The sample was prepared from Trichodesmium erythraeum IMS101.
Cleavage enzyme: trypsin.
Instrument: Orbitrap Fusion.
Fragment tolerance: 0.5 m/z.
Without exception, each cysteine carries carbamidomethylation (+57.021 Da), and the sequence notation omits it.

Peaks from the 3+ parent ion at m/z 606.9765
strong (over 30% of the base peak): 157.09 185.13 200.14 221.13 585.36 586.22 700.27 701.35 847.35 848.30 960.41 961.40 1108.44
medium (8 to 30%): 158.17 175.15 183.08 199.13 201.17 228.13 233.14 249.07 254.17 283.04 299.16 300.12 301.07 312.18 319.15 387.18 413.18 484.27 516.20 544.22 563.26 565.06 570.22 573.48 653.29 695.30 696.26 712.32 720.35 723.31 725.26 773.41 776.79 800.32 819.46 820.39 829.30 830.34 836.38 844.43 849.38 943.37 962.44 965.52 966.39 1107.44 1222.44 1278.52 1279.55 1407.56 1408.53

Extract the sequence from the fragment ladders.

The uncharged mass of the precursor at m/z 606.9765 (3+) is 1817.908 Da.

y ions read from the C-terminal end; the starting point is water plus a proton (19.018):
y1 175.15: +156.13 = R
y2 312.18: +137.03 = H
y3 413.18: +101.00 = T
y4 484.27: +71.09 = A
y5 585.36: +101.09 = T
y6 700.27: +114.91 = D
y7 847.35: +147.08 = F
y8 960.41: +113.06 = L/I
y9 1107.44: +147.03 = F
y11 1278.52: +171.08 = tentatively G + N, order unknown
y12 1407.56: +129.04 = E
MH+ minus the last y ion: 411.35 = a gap, not read here

The b series is read from the N-terminus and starts from a proton (1.007):
b2 185.13: +184.12 = tentatively A + L/I, or P + S, order unknown
b3 299.16: +114.03 = N
b? 712.32: +413.16 = a gap, not read here

Across the two ladders, b 299.16 to the complement of y 1407.56: 113.20 = L/I

Putting the steps together: (184.12 Da)NLE(171.08 Da)FLFDTATHR. This is not a full sequence. Leu and Ile weigh the same, so both are written L.

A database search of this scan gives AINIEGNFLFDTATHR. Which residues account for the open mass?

AI accounts for the 184.12 gap (calc. 184.121).
GN accounts for the 171.08 gap (calc. 171.064).
Peptide mass: 1817.906 Da (calculated).

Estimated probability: 0.99
Ion assignments:
a2 or y1-H2O 157.09
y1 175.15
b2 185.13
b3 299.16
y2 312.18
y3 413.18
y4 484.27
y5 585.36
y6 700.27
y6 M+1 701.35
b7 712.32
y7-NH3 830.34
y7 847.35
y7 M+1 848.30
y8 960.41
y9 1107.44
y11 1278.52
y12 1407.56
y12 M+1 1408.53